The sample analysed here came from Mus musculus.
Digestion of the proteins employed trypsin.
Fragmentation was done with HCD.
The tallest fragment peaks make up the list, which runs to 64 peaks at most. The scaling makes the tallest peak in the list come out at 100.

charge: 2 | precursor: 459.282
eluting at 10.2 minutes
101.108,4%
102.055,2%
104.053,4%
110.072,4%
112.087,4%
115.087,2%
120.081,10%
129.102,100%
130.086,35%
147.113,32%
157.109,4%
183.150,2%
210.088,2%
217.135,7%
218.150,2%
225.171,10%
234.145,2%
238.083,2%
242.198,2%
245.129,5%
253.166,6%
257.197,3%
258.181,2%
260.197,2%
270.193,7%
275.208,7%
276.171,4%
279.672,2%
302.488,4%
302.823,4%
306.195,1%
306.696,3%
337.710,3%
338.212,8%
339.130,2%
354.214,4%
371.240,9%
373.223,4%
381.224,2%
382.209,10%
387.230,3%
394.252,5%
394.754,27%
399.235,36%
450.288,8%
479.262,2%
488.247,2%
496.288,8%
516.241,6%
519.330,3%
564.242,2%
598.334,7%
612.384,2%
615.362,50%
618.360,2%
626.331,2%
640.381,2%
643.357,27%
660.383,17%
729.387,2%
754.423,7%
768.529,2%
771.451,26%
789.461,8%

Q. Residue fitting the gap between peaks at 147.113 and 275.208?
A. Observed 128.095, residue mass 128.095, matched to lysine (K).

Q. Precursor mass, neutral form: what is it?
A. Taking the proton mass 1.00728 off the m/z and then multiplying by 2 gives 916.549 Da.

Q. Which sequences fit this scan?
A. RLEPFKK
How sure: confident, 99%

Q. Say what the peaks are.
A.
imm K: 101.108
imm E: 102.055
imm R-NH3: 112.087
imm F: 120.081
y1-H2O: 129.102
y1-NH3: 130.086
y1: 147.113
int PF-CO: 217.135
a2: 242.198
int PF: 245.129
b2-NH3: 253.166
y2-H2O: 257.197
y2-NH3: 258.181
b2: 270.193
y2: 275.208
int FK: 276.171
a3: 371.240
int PFK: 373.223
b3-NH3: 382.209
b3: 399.235
b4-NH3: 479.262
b4: 496.288
y4: 519.330
a5: 615.362
b5-NH3: 626.331
b5: 643.357
b6-NH3: 754.423
b6: 771.451

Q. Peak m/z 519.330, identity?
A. m/z 519.330: y4, the last 4 residues (PFKK), charge 1+.

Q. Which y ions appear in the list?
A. y1, y2 and y4.

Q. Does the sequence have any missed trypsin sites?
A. The enzyme failed to cut after R1 and K6, giving a count of 2.

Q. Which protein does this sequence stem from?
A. Xanthine dehydrogenase/oxidase (Xdh, Q00519), residues 1103 to 1109.